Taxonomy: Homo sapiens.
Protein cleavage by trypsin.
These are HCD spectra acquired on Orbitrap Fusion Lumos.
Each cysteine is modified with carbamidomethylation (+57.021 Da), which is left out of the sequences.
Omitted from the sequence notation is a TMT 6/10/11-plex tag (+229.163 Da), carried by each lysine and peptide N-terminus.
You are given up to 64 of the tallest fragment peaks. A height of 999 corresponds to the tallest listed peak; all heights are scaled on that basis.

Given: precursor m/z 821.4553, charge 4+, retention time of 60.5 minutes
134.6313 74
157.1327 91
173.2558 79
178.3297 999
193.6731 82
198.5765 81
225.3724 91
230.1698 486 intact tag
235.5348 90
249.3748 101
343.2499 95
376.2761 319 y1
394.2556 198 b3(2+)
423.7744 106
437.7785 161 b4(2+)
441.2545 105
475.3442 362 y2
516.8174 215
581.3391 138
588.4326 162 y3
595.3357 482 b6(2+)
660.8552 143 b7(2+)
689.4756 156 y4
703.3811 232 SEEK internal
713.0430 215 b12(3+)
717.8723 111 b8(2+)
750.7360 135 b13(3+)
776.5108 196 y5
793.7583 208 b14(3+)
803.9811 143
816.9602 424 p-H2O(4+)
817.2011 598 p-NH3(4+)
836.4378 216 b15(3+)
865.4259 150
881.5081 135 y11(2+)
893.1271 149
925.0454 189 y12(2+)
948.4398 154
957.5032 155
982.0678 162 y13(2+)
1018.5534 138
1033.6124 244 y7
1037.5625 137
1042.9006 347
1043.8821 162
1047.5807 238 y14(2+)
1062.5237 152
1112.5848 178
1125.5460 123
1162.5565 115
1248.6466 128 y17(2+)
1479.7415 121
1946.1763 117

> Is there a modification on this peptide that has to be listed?
None.

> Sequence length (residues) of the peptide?
20 residues in total.

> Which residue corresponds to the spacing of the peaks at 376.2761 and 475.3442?
The residue matching the gap of 99.0681 is valine (V), residue mass 99.0684.

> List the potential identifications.
#1 AKESWEMNSEEKLEQSTIVK (prob. 0.99)

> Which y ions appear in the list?
y1, y2, y3, y4, y5, y7, y11, y12, y13, y14 and y17.

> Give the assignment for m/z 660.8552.
The signal at m/z 660.8552 is annotated b7(2+): the first 7 residues (AKESWEM), charge 2+.

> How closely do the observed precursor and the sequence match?
The error is -2.1 ppm, given a calculated m/z of 821.4570.

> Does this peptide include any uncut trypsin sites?
2 skipped, after K2 and K12.